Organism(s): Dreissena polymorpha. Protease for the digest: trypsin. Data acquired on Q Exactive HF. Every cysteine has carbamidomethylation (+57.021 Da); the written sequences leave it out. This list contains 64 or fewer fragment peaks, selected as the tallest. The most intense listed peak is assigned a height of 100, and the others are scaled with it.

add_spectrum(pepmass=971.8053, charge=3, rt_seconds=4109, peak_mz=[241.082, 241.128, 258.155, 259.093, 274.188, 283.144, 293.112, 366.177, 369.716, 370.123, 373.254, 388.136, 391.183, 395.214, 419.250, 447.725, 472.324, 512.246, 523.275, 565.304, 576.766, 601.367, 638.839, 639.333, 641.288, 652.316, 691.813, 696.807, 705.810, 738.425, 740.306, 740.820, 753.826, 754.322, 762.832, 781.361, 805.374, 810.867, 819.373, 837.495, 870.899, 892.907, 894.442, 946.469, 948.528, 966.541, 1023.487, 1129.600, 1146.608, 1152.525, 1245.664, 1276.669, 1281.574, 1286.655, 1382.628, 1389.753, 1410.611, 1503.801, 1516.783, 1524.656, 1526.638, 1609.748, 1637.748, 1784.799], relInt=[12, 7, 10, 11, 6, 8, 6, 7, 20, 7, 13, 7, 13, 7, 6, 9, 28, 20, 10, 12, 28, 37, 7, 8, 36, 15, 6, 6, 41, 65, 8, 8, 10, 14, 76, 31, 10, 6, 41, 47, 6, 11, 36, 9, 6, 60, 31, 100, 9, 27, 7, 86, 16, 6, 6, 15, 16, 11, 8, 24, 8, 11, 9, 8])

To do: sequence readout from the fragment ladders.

The neutral mass is 2912.394 Da for the 3+ precursor at m/z 971.8053.

y-ion series, C-terminus onward, starting at 19.018 (water plus a proton):
y2 274.188: +255.170 = a gap (could be R + V, in either order)
y3 373.254: +99.066 = V
y4 472.324: +99.070 = V
y5 601.367: +129.043 = E
y6 738.425: +137.058 = H
y7 837.495: +99.070 = V
y8 966.541: +129.046 = E
y9 1129.600: +163.059 = Y
y10 1276.669: +147.069 = F
y11 1389.753: +113.084 = L/I
y12 1503.801: +114.048 = N
From the last y ion to the whole peptide (MH+): 1409.60 = a gap, left open

b ions read from the N-terminal end; the starting point is a proton (1.007):
b2 258.155: +257.148 = a gap (could be E + K, or R + T, in either order)
b3 395.214: +137.059 = H
b4 523.275: +128.061 = Q
b5 652.316: +129.041 = E
b6 781.361: +129.045 = E
b7 894.442: +113.081 = L/I
b8 1023.487: +129.045 = E
b9 1152.525: +129.038 = E
b10 1281.574: +129.049 = E
b11 1410.611: +129.037 = E
b12 1524.656: +114.045 = N
b13 1637.748: +113.092 = L/I
b14 1784.799: +147.051 = F

Together the steps give [257.148]HQEELEEEENLFYEVHEVV[255.170], with each open stretch written as its mass. Each L may be isoleucine.

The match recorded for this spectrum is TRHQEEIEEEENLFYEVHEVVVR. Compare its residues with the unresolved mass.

257.148: TR, 257.149 by calculation
255.170: VR, 255.170 by calculation
Total: 2912.394 Da calculated, 2912.394 Da from the precursor.

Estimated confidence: high
What each peak is:
241.082,internal EE-H2O
241.128,b2-NH3
258.155,b2
259.093,internal EE
274.188,y2
293.112,internal YE
366.177,internal EVH
369.716,y6^2+
370.123,internal EEE-H2O
373.254,y3
388.136,internal EEE
391.183,b6^2+
395.214,b3
419.250,y7^2+
447.725,b7^2+
472.324,y4
512.246,b8^2+
523.275,b4
565.304,y9^2+
576.766,b9^2+
601.367,y5
638.839,y10^2+
641.288,b10^2+
652.316,b5
696.807,b11-H2O^2+
705.810,b11^2+
738.425,y6
753.826,b12-H2O^2+
754.322,b12-NH3^2+
762.832,b12^2+
781.361,b6
810.867,b13-NH3^2+
819.373,b13^2+
837.495,y7
892.907,b14^2+
894.442,b7
948.528,y8-H2O
966.541,y8
1023.487,b8
1129.600,y9
1152.525,b9
1276.669,y10
1281.574,b10
1389.753,y11
1410.611,b11
1503.801,y12
1524.656,b12
1609.748,a13
1637.748,b13
1784.799,b14